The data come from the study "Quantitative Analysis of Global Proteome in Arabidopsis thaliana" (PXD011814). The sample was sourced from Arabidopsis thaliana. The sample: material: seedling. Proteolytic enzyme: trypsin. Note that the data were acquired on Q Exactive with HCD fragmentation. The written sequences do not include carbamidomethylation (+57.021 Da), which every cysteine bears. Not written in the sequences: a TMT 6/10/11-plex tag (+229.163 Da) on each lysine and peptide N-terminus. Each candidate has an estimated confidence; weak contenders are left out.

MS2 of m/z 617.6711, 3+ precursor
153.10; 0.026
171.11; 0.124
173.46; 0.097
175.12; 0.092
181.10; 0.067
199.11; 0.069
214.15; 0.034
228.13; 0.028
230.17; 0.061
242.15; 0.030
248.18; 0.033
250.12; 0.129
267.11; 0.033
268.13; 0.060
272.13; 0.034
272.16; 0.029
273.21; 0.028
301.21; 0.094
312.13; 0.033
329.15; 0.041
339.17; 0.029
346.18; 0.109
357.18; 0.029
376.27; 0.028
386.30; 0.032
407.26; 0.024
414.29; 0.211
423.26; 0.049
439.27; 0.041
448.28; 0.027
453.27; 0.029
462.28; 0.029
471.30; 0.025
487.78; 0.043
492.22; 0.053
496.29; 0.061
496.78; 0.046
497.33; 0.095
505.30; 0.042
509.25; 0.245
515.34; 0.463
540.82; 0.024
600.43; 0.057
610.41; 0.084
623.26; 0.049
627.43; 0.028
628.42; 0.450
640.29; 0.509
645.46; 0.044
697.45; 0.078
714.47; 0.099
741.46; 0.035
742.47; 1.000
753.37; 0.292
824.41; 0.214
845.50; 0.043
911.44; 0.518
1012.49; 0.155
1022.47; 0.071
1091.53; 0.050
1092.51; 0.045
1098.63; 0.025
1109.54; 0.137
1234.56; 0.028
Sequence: AITLNPTSAIMYGNR
Conf.: very high, 99%
Close rivals: none
Modified residues: only the fixed ones
Molecular formula: C78[13C]4H136N21[15N]O24S
Mass error: -0.5 ppm
Intensity explained: 79%
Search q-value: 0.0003
Observed mass: 1849.991 Da
Order not shown by the fragments: G13-N14
Annotated peaks: b5+ 742.47, y8+ 911.44, y5+ 640.29, b3+ 515.34, b4+ 628.42, y6+ 753.37, y4+ 509.25, y7+ 824.41, b2+ 414.29, y9+ 1012.49, y10+ 1109.54, PT-CO internal 171.11, y3+ 346.18, a5+ 714.47, b1+ 301.21, y1+ 175.12, b4-H2O+ 610.41, PT internal 199.11, PT-H2O internal 181.10, whole tag 230.17, a4+ 600.43, y4-NH3+ 492.22, y10-H2O+ 1091.53, y5-NH3+ 623.26, y10-NH3+ 1092.51, y2-NH3+ 272.13, a2+ 386.30, SAI internal 272.16, PTSA internal 357.18, LN internal 228.13, a1+ 273.21, b9+ 1098.63